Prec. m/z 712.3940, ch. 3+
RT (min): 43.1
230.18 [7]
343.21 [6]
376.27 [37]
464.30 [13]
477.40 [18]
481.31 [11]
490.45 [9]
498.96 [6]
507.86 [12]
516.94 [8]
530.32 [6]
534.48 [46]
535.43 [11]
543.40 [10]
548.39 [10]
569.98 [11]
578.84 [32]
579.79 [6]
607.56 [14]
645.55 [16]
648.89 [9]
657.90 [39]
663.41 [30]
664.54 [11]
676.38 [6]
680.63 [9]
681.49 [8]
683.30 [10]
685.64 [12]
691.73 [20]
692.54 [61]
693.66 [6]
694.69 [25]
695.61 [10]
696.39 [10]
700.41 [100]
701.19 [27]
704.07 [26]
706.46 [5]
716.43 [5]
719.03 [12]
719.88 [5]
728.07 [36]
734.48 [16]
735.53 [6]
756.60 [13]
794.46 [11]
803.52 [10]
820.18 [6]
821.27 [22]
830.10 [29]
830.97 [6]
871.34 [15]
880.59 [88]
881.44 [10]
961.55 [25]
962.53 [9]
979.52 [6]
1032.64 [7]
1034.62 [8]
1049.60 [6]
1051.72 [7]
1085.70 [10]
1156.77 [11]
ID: (tmt)-LTGALAGGGSAAGTSAN(deam)ATK(tmt) - 0.99
Chemical formula: C84[13C]8H157N23[15N]2O32 | Calculated mass: 2134.1636 Da | Bond coverage: 13 of 19 | Observed mass: 2134.160 Da | Residues the ladder does not order: T2-L5, G7-S10
Explained peaks:
230.18 [7] "unknown"
343.21 [6] "b1"
376.27 [37] "y1"
464.30 [13] "unknown"
477.40 [18] "y2"
481.31 [11] "unknown"
490.45 [9] "y8^2"
498.96 [6] "b10-H2O^2"
507.86 [12] "b10^2"
516.94 [8] "unknown"
530.32 [6] "y3-H2O"
534.48 [46] "b11-H2O^2"
535.43 [11] "unknown"
543.40 [10] "b11^2"
548.39 [10] "y3"
569.98 [11] "b12-H2O^2"
578.84 [32] "b12^2"
579.79 [6] "unknown"
607.56 [14] "b13^2"
645.55 [16] "unknown"
648.89 [9] "b14-H2O^2"
657.90 [39] "b14^2"
663.41 [30] "y4"
664.54 [11] "y4 isotope"
676.38 [6] "unknown"
680.63 [9] "unknown"
681.49 [8] "unknown"
683.30 [10] "unknown"
685.64 [12] "b5"
691.73 [20] "unknown"
692.54 [61] "b15-H2O^2"
693.66 [6] "unknown"
694.69 [25] "unknown"
695.61 [10] "unknown"
696.39 [10] "unknown"
700.41 [100] "unknown"
701.19 [27] "unknown"
704.07 [26] "unknown"
706.46 [5] "precursor-H2O^3"
716.43 [5] "y5-H2O"
719.03 [12] "unknown"
719.88 [5] "unknown"
728.07 [36] "b16-H2O^2"
734.48 [16] "y5"
735.53 [6] "y5 isotope"
756.60 [13] "b6"
794.46 [11] "b17^2"
803.52 [10] "y6-H2O"
820.18 [6] "unknown"
821.27 [22] "unknown"
830.10 [29] "b18^2"
830.97 [6] "unknown"
871.34 [15] "unknown"
880.59 [88] "b19^2"
881.44 [10] "unknown"
961.55 [25] "y8-H2O"
962.53 [9] "unknown"
979.52 [6] "y8"
1032.64 [7] "y9-H2O"
1034.62 [8] "unknown"
1049.60 [6] "unknown"
1051.72 [7] "unknown"
1085.70 [10] "b11"
1156.77 [11] "b12"

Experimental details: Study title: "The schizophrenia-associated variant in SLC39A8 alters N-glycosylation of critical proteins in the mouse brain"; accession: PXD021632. The study asks whether the schizophrenia-associated A391T variant of the manganese transporter SLC39A8 changes protein N-glycosylation in the brain, using homozygous knock-in mice compared with wild type. Cortex N-glycopeptides from several mice were enriched, TMT-labelled, pooled and fractionated by high-pH reversed phase. These runs are fractions of one multiplexed pool. The digest was prepared with trypsin. Precursors were fragmented using CID; instrument: Orbitrap Fusion Lumos. Fragments were measured at unit resolution, so match them within 0.5 m/z.